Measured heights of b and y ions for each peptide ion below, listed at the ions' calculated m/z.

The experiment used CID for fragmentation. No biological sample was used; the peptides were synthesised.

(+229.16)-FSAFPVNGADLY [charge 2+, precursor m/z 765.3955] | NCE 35
[295.165,3.6] "y2"
[377.239,1.8] "b1"
[410.192,3.6] "y3"
[535.308,8.9] "b3"
[538.251,3.6] "y5"
[652.294,39.3] "y6"
[682.376,100.0] "b4"
[848.415,64.3] "y8"
[878.497,53.6] "b6"
[992.540,12.5] "b7"
[995.483,7.1] "y9"
[1049.562,1.8] "b8"
[1120.599,10.7] "b9"
[1153.552,1.8] "y11"
[1235.626,26.8] "b10"

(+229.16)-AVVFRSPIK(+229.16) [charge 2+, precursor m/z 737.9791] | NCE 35
[301.207,44.0] "b1"
[376.276,100.0] "y1"
[400.276,32.0] "b2"
[401.760,13.0] "b5++"
[489.360,5.0] "y2"
[493.803,1.0] "b7++"
[499.344,27.0] "b3"
[538.345,2.0] "y7++"
[550.345,7.0] "b8++"
[586.413,37.0] "y3"
[587.879,12.0] "y8++"
[646.413,15.0] "b4"
[673.445,73.0] "y4"
[802.514,25.0] "b5"
[829.546,14.0] "y5"
[889.546,12.0] "b6"
[976.614,20.0] "y6"
[1075.682,26.0] "y7"
[1099.682,73.0] "b8"
[1174.751,49.0] "y8"

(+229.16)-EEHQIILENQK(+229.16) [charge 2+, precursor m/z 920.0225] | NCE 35
[359.213,22.0] "b1"
[376.276,20.0] "y1"
[433.732,3.0] "b5++"
[487.298,8.0] "y6++"
[488.255,50.0] "b2"
[490.274,4.0] "b6++"
[504.334,17.0] "y2"
[546.816,1.0] "b7++"
[618.377,63.0] "y3"
[625.314,32.0] "b3"
[668.359,2.0] "b9++"
[676.398,4.0] "y9++"
[732.388,4.0] "b10++"
[740.920,2.0] "y10++"
[747.420,58.0] "y4"
[753.373,90.0] "b4"
[860.504,100.0] "y5"
[866.457,91.0] "b5"
[973.588,83.0] "y6"
[979.541,74.0] "b6"
[1086.672,60.0] "y7"
[1092.625,41.0] "b7"
[1214.731,41.0] "y8"
[1221.668,34.0] "b8"
[1335.711,12.0] "b9"
[1351.790,39.0] "y9"
[1463.769,15.0] "b10"
[1480.832,14.0] "y10"

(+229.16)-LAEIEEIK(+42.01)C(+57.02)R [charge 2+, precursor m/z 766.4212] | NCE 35
[335.150,6.0] "y2"
[343.254,71.0] "b1"
[414.291,40.0] "b2"
[505.255,19.0] "y3"
[543.334,100.0] "b3"
[559.779,2.0] "y8++"
[595.298,2.0] "y9++"
[599.350,2.0] "b8++"
[618.339,61.0] "y4"
[656.418,42.0] "b4"
[679.365,5.0] "b9++"
[747.382,38.0] "y5"
[785.461,44.0] "b5"
[876.424,30.0] "y6"
[914.503,70.0] "b6"
[989.508,41.0] "y7"
[1027.587,35.0] "b7"
[1118.551,17.0] "y8"
[1189.588,33.0] "y9"
[1197.693,15.0] "b8"
[1357.724,10.0] "b9"

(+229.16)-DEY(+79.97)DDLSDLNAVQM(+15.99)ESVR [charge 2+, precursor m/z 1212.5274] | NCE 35
[345.197,11.0] "b1"
[361.219,4.0] "y3"
[474.240,7.0] "b2"
[490.262,4.0] "y4"
[525.256,1.0] "y9++"
[637.297,10.0] "y5"
[682.827,3.0] "y12++"
[717.269,10.0] "b3"
[739.369,10.0] "y13++"
[765.356,22.0] "y6"
[796.883,5.0] "y14++"
[832.296,73.0] "b4"
[854.396,8.0] "y15++"
[864.424,15.0] "y7"
[935.461,24.0] "y8"
[947.323,91.0] "b5"
[975.911,9.0] "y16++"
[1040.432,6.0] "y17++"
[1049.504,26.0] "y9"
[1060.407,32.0] "b6"
[1147.439,29.0] "b7"
[1162.589,88.0] "y10"
[1262.466,100.0] "b8"
[1277.615,21.0] "y11"
[1364.647,21.0] "y12"
[1375.550,17.0] "b9"
[1477.732,47.0] "y13"
[1489.593,24.0] "b10"
[1560.630,15.0] "b11"
[1592.758,32.0] "y14"
[1659.699,31.0] "b12"
[1707.785,6.0] "y15"
[1787.757,9.0] "b13"
[1934.793,5.0] "b14"
[1950.815,2.0] "y16"